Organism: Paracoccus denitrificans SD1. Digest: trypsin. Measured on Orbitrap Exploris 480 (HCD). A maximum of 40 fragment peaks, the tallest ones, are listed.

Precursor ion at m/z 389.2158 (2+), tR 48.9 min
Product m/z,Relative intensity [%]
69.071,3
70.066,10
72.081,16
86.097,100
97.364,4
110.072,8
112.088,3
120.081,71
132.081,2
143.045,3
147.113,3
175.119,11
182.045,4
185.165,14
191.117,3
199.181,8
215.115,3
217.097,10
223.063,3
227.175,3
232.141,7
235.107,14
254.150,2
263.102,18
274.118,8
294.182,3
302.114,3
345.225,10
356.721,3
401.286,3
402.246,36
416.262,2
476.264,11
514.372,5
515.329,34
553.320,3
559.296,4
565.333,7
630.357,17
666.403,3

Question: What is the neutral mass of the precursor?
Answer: In daltons, 776.417, from (m/z − 1.00728) × 2.

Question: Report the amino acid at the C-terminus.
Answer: R (arginine).

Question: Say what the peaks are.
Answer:
- y1 +R, 175.119
- y2 +G, 232.141
- y3 +L, 345.225
- y4 +G, 402.246
- y5 +I, 515.329
- y6 +D, 630.357
- b2 +FD, 263.102
- y2-NH3, 215.115
- a2, 235.107
- L/I immonium, 86.097
- R-NH3 immonium, 112.088
- F immonium, 120.081

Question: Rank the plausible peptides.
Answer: FDIGLGR [0.99]

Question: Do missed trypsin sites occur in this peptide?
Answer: The peptide contains none.

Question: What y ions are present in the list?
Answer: y1, y2, y3, y4, y5 and y6.